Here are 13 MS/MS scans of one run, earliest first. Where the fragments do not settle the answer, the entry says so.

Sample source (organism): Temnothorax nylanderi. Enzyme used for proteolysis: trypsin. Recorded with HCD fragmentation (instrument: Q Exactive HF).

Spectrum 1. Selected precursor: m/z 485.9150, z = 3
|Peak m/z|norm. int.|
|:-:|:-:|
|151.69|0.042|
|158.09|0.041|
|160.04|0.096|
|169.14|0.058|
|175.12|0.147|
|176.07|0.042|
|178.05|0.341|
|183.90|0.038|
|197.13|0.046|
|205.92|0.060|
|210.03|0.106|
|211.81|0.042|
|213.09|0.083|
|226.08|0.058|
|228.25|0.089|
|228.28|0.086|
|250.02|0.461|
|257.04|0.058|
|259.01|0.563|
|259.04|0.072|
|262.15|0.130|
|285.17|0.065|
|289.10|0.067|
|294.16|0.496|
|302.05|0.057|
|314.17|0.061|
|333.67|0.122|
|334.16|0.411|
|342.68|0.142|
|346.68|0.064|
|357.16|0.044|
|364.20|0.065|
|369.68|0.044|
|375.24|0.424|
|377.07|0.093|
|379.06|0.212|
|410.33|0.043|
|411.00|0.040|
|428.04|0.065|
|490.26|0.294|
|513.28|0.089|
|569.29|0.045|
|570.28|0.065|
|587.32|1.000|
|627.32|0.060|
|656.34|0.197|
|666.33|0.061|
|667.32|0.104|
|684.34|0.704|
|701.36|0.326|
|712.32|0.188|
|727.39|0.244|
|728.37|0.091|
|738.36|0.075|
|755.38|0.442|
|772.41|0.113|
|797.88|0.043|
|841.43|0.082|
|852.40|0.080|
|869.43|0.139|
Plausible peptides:
1) QRVENGANPDLSR, firm
What each peak is:
587.32 y5
684.34 b6
294.16 y5++
755.38 b7
375.24 y3
334.16 b6-NH3++
701.36 y6
490.26 y4
727.39 a7
175.12 y1
342.68 b6++
869.43 b8
262.15 y2
333.67 b6-H2O++
772.41 y7
667.32 b6-NH3
728.37 precursor++
513.28 b4
213.09 internal PD
841.43 a8
852.40 b8-NH3
738.36 b7-NH3
570.28 y5-NH3
285.17 b2
666.33 b6-H2O
314.17 b5++
627.32 b5
569.29 y5-H2O
369.68 b7-NH3++
158.09 y1-NH3

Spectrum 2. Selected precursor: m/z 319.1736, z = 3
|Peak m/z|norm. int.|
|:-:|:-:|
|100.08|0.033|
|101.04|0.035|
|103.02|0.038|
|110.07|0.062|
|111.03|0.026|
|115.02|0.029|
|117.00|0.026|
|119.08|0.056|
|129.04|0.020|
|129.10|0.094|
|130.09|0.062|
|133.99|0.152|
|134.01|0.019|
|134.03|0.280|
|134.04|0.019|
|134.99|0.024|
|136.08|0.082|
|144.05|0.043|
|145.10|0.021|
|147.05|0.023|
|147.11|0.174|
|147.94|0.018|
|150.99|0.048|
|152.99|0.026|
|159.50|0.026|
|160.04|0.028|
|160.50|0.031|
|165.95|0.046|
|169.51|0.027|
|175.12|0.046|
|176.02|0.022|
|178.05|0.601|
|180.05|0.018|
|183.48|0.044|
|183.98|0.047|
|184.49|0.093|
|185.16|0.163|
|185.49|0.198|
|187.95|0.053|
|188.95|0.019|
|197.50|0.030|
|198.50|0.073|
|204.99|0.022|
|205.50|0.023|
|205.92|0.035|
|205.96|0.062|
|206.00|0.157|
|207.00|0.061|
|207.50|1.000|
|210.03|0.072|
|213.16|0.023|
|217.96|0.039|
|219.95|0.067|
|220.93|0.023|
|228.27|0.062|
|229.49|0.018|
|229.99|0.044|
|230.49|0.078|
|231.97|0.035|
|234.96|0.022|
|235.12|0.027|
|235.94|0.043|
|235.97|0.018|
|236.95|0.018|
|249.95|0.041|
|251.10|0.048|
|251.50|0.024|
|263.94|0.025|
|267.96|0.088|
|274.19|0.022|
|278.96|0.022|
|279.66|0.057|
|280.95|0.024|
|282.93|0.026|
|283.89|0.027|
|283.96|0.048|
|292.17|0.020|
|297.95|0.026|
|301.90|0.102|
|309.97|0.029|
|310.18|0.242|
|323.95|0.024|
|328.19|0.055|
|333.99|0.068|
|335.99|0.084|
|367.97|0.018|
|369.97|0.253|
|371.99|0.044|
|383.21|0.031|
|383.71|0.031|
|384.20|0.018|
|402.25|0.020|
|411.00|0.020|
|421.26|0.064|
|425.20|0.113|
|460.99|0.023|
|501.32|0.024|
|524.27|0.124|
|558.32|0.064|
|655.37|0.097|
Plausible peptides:
1) ATQPHFVR, good
What each peak is:
655.37 y5
421.26 y3
558.32 y4
110.07 imm(H)
279.66 y4++
328.19 y5++
175.12 y1
383.71 y6-NH3++
274.19 y2
145.10 a2

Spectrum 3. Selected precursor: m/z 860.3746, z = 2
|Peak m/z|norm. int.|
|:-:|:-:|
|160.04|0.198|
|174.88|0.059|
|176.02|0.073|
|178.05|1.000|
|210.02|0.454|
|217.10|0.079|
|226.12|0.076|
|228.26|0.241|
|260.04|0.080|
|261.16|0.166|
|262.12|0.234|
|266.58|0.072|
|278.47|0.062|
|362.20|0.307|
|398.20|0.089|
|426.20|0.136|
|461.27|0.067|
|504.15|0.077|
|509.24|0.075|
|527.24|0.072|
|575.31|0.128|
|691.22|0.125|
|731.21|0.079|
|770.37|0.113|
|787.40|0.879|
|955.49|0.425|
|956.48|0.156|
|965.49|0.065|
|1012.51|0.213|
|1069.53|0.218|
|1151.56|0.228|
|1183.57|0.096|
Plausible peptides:
1) FNC(cam)DNGGPAPDNVTNK, firm
What each peak is:
787.40 y7
955.49 y9
362.20 y3
262.12 b2
1069.53 y11
1012.51 y10
261.16 y2
426.20 internal PDNV
575.31 y5
691.22 b6-NH3
770.37 y7-NH3
1183.57 y12
504.15 internal NC(cam)DN
226.12 internal GPA
461.27 y4

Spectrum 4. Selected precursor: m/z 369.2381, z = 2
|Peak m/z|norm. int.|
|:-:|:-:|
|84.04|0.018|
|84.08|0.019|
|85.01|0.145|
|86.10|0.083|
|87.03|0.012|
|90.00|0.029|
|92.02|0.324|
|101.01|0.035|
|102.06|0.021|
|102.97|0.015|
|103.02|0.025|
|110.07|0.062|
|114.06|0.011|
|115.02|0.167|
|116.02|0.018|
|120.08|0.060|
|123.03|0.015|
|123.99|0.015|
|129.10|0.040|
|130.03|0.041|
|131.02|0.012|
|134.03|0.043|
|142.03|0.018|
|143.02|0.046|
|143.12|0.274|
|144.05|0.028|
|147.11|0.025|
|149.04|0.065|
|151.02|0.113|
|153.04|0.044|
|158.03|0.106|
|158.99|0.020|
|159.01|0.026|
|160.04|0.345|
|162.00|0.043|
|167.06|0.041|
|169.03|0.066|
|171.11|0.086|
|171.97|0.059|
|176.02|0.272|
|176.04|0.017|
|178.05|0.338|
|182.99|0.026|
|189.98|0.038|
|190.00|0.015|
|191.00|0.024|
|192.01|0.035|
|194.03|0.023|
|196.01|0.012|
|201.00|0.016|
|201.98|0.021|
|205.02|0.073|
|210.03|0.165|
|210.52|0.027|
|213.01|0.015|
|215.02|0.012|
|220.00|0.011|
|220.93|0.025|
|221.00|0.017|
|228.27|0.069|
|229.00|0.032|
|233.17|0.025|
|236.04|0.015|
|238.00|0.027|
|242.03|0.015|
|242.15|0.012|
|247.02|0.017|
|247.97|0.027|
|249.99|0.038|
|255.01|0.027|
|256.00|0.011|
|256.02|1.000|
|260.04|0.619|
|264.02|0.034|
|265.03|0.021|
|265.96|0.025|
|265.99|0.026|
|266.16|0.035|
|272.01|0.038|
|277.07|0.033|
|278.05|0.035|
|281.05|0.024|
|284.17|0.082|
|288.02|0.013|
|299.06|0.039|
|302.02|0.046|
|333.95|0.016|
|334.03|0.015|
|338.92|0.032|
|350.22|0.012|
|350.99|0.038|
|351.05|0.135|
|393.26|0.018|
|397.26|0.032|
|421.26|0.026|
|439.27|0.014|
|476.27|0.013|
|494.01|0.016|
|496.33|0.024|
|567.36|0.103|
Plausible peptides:
1) AVALVHK, fair
What each peak is:
143.12 a2
567.36 y5
171.11 b2
86.10 imm(L/I)
284.17 y2
110.07 imm(H)
129.10 y1-H2O
266.16 y2-H2O
147.11 y1
496.33 y4
84.08 imm(K-NH3)
242.15 b3

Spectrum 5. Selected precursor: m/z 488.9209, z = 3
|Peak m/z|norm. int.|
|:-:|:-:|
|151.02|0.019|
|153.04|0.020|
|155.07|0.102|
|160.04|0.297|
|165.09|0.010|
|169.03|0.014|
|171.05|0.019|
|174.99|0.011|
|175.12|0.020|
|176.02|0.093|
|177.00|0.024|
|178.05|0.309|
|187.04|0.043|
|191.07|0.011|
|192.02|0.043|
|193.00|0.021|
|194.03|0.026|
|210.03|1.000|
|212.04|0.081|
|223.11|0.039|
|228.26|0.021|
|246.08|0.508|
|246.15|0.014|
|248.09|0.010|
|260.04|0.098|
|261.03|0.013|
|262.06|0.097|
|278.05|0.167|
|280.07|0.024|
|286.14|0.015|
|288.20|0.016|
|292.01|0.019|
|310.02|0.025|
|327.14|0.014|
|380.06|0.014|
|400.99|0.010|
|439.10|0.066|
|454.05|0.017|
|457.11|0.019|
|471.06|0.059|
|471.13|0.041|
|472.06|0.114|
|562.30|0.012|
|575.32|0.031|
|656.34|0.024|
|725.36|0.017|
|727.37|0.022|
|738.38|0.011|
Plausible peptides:
1) IRGEAEAYSIEAR, good
What each peak is:
575.32 y5
656.34 b6
727.37 b7
175.12 y1
246.15 y2
738.38 y6

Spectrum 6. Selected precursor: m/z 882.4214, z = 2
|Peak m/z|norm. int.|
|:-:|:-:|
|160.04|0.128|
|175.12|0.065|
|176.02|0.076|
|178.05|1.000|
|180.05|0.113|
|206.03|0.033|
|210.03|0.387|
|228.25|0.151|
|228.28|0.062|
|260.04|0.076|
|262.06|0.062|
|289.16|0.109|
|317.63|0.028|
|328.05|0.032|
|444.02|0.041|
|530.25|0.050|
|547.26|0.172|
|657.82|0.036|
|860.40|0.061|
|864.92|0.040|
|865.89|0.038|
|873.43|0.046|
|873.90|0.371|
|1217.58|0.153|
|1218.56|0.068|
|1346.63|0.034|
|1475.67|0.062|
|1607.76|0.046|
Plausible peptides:
1) RFQDINVENTEENR, good
What each peak is:
873.90 precursor-NH3++
547.26 b4
1217.58 b10
289.16 y2
175.12 y1
1475.67 b12
530.25 b4-NH3
1607.76 y13
873.43 precursor-H2O++
1346.63 b11

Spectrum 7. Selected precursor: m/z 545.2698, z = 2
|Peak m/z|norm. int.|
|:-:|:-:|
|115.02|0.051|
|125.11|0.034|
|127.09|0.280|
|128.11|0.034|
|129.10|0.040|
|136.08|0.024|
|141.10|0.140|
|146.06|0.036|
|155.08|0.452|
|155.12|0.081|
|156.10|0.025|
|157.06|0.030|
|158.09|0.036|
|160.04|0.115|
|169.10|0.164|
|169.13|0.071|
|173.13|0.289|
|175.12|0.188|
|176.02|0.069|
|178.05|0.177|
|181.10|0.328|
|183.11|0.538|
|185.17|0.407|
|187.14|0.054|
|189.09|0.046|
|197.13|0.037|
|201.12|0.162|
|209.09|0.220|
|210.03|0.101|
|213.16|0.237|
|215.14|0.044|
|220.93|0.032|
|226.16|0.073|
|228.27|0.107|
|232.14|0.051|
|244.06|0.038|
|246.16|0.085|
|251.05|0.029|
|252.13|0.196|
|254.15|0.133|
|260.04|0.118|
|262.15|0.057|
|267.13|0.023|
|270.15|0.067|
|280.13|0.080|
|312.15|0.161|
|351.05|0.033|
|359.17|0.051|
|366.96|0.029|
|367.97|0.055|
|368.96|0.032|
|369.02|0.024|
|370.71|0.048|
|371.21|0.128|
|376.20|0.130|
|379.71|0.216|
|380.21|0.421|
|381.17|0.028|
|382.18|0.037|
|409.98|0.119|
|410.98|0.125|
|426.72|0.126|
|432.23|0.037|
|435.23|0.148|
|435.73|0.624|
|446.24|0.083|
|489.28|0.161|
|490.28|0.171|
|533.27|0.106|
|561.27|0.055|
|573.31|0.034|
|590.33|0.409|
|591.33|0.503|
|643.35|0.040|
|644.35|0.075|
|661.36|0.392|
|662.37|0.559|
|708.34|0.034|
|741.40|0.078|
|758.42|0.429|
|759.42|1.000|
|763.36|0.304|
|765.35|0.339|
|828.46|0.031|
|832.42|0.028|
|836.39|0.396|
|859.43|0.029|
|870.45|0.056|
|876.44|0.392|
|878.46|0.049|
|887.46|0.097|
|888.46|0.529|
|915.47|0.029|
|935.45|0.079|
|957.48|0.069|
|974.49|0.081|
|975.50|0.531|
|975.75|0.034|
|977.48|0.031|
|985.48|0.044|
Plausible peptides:
1) GPVAGFDAEAR, good
What each peak is:
155.08 b2
836.39 y8
765.35 y7
127.09 a2
175.12 y1
254.15 b3
246.16 y2
446.24 y4
935.45 y9
226.16 a3
561.27 y5
158.09 y1-NH3
708.34 y6

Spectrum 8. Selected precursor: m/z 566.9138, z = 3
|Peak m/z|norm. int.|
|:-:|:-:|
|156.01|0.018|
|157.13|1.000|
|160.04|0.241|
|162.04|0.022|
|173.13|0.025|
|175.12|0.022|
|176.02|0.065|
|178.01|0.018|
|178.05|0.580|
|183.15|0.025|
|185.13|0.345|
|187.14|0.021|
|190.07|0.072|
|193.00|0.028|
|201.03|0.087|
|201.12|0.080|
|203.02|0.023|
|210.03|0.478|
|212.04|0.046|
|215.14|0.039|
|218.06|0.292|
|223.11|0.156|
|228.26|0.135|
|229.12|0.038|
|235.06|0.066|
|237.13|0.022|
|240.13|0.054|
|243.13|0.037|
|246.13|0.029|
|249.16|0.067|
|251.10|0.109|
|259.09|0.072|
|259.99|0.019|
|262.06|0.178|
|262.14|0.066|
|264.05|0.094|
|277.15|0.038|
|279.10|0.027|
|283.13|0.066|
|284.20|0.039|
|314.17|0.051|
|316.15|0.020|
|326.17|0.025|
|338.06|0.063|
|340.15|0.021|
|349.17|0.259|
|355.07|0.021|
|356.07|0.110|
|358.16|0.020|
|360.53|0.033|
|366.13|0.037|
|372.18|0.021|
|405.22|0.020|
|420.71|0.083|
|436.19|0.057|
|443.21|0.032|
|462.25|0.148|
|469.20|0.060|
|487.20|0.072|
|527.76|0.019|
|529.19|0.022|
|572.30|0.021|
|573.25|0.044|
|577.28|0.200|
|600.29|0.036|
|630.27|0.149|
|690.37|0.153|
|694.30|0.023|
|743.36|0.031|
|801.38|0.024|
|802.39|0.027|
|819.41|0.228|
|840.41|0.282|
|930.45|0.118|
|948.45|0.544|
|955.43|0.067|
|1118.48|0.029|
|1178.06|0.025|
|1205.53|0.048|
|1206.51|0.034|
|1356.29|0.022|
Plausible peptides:
1) GC(cam)IYSYDPIGHC(cam)EK, good
What each peak is:
218.06 b2
840.41 y7
630.27 y5
420.71 y7++
190.07 a2
955.43 y8
436.19 y3
1205.53 y10
573.25 y4
743.36 y6
372.18 y6++

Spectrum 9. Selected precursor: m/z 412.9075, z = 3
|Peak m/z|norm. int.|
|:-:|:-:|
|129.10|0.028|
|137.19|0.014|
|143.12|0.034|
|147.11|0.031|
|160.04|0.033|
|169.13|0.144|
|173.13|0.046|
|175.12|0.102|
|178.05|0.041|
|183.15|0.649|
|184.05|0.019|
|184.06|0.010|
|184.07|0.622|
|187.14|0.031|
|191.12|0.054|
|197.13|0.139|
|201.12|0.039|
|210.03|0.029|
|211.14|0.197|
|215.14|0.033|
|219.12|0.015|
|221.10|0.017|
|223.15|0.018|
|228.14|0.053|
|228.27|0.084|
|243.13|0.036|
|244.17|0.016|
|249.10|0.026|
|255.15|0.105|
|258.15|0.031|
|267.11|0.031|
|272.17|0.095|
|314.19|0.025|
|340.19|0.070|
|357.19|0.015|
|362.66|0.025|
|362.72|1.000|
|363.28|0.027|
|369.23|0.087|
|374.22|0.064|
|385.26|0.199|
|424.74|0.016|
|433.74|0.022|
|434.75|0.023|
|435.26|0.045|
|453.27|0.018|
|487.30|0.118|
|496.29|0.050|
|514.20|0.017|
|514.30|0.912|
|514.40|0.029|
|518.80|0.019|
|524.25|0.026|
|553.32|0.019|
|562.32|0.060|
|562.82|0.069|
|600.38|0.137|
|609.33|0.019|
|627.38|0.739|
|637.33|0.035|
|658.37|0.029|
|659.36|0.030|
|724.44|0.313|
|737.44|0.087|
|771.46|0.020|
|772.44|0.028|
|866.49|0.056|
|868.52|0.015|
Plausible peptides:
1) ISGIEHLIAQR, good
What each peak is:
600.38 y5
487.30 y4
175.12 y1
369.23 y6++
737.44 y6
562.82 y10++ M+1
374.22 y3
562.32 y10++
866.49 y7
173.13 a2
201.12 b2
637.33 b6
258.15 b3
433.74 y7++
609.33 a6
518.80 y9++
424.74 y7-H2O++
357.19 y3-NH3
Probably co-isolated: VPIEIPR (2+), giving b2 197.13, y2 272.17, y3 385.26, y4 514.30, y5 627.38, y6 724.44

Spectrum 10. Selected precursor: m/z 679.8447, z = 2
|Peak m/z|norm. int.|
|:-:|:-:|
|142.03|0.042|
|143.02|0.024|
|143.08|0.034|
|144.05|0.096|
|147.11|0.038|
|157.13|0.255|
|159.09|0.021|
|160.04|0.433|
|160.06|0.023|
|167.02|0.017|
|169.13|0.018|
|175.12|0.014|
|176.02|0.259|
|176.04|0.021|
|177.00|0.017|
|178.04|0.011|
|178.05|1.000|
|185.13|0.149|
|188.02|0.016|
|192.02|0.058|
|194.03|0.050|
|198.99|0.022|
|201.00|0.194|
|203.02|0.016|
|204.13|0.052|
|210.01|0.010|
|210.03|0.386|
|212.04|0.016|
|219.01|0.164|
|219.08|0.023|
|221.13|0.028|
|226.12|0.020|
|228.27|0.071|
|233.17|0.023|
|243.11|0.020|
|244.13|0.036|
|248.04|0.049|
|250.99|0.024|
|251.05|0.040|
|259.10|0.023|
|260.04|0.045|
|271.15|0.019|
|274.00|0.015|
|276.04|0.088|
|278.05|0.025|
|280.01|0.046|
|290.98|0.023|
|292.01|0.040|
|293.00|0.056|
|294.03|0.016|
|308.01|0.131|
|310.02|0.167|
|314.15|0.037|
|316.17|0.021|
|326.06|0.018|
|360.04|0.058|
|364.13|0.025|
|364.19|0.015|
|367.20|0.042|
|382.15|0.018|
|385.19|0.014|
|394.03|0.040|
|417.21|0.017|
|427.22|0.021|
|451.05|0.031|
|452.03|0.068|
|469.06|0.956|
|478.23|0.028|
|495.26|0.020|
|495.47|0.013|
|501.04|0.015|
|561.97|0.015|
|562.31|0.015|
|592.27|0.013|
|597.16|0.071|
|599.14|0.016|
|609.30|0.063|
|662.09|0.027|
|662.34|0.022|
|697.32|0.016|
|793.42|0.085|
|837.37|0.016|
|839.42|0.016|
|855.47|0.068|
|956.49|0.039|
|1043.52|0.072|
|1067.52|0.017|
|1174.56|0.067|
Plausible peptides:
1) AIMSYLANQYGK, good
What each peak is:
157.13 a2
185.13 b2
793.42 y7
1043.52 y9
1174.56 y10
609.30 y5
204.13 y2
367.20 y3
956.49 y8
147.11 y1
478.23 y4-NH3
316.17 b3
495.26 y4
385.19 b4-H2O
592.27 y5-NH3

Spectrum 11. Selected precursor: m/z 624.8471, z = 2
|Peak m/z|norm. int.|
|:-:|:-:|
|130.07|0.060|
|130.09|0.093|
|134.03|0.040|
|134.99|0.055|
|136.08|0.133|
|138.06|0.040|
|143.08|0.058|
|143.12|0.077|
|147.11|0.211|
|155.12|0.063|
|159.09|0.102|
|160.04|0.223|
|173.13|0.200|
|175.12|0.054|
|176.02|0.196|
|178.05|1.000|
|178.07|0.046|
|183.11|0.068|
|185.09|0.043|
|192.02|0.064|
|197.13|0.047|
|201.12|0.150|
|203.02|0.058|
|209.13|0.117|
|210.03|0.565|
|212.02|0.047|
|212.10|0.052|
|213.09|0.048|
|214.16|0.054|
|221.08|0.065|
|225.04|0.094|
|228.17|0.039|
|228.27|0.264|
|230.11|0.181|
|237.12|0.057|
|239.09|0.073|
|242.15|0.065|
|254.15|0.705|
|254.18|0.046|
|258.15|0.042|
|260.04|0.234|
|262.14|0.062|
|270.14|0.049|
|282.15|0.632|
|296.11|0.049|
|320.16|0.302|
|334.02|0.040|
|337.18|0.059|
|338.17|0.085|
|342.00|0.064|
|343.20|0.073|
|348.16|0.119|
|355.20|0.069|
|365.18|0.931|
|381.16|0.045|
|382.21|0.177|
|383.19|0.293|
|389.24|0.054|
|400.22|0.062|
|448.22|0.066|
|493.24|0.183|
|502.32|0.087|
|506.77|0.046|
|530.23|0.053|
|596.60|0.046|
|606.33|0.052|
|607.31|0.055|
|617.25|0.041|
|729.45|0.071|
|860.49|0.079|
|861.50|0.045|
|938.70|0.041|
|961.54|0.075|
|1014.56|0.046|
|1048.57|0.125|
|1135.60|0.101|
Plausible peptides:
1) LSSTMNLLLEK, good
What each peak is:
147.11 y1
173.13 a2
201.12 b2
1048.57 y9
1135.60 y10
130.09 y1-NH3
502.32 y4
860.49 y7
961.54 y8
729.45 y6
183.11 b2-H2O
389.24 y3
270.14 b3-H2O
258.15 y2-H2O

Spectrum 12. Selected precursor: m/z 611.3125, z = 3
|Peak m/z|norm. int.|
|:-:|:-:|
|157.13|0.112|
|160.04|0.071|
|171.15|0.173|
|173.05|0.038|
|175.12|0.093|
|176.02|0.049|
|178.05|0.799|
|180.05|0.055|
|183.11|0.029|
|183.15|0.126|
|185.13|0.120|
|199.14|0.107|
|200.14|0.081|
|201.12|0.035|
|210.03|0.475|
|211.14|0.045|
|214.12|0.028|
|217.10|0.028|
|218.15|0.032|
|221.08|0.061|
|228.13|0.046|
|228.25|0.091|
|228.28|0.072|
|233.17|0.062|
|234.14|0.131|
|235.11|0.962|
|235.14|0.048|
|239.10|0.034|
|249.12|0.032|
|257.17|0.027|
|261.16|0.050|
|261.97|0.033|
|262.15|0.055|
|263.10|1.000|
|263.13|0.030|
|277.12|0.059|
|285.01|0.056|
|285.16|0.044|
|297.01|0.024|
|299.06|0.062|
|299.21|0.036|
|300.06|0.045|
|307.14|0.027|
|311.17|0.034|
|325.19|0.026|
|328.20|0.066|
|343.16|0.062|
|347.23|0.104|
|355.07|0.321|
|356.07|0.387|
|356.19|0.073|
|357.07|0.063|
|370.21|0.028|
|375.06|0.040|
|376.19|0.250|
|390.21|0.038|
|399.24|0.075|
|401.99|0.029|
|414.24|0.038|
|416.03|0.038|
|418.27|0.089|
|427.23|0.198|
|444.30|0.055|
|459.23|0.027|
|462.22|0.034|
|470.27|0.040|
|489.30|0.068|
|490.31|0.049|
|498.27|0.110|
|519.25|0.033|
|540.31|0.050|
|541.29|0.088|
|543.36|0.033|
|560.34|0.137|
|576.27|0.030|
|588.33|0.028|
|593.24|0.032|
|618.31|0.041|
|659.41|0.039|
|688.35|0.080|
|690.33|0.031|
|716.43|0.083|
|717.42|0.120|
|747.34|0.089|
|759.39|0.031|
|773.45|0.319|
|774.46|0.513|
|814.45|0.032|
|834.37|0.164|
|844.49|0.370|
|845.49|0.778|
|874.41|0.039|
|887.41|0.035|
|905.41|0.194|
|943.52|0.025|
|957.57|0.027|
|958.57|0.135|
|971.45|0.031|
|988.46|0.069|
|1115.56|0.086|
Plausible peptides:
1) VVEFLEPIASGNNAESR, good
What each peak is:
905.41 y9
171.15 a2
834.37 y8
199.14 b2
175.12 y1
747.34 y7
1115.56 y11
262.15 y2
887.41 y9-H2O
462.22 y4
814.45 b7
690.33 y6
576.27 y5
588.33 b5
Probably co-isolated: DFIAGGVAAAISK (2+), giving y2 234.14, b2 263.10, y3 347.23, b3 376.19, y4 418.27, y6 560.34, y7 659.41, y8 716.43, y9 773.45, y10 844.49, y11 957.57

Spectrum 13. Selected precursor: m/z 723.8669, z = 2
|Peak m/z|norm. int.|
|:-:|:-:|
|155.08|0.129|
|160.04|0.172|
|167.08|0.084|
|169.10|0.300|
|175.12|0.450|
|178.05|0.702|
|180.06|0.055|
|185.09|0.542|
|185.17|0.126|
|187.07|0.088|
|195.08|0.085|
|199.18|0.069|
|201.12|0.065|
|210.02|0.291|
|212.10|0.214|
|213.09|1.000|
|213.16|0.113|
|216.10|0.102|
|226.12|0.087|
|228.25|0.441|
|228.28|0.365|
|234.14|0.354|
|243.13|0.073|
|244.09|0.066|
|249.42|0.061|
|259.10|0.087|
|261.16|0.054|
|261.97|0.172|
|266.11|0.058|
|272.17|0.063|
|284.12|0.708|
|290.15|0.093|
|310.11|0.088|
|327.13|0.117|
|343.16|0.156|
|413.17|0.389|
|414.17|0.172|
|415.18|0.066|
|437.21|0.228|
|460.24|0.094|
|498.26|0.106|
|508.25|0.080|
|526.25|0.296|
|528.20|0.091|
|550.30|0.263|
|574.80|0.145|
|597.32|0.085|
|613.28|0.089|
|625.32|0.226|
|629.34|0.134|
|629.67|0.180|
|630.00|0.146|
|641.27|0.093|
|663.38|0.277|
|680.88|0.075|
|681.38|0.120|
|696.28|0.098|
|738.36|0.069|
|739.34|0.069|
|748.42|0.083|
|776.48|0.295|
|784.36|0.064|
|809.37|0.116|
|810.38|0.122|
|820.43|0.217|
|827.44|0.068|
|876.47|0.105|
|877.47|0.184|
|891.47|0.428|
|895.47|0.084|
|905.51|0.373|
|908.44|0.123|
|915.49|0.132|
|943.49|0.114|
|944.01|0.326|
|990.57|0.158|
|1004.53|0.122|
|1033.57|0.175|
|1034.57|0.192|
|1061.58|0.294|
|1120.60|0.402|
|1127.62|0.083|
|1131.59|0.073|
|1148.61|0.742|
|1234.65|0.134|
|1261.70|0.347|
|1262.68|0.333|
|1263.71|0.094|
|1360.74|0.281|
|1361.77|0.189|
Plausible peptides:
1) DPNSQELLIFDR, firm
What each peak is:
213.09 b2
185.09 a2
175.12 y1
1120.60 y9
905.51 y7
776.48 y6
663.38 y5
550.30 y4
437.21 y3
1034.57 y8 M+1
1033.57 y8
414.17 b4
1234.65 y10
327.13 b3
290.15 y2
310.11 b3-NH3
195.08 b2-H2O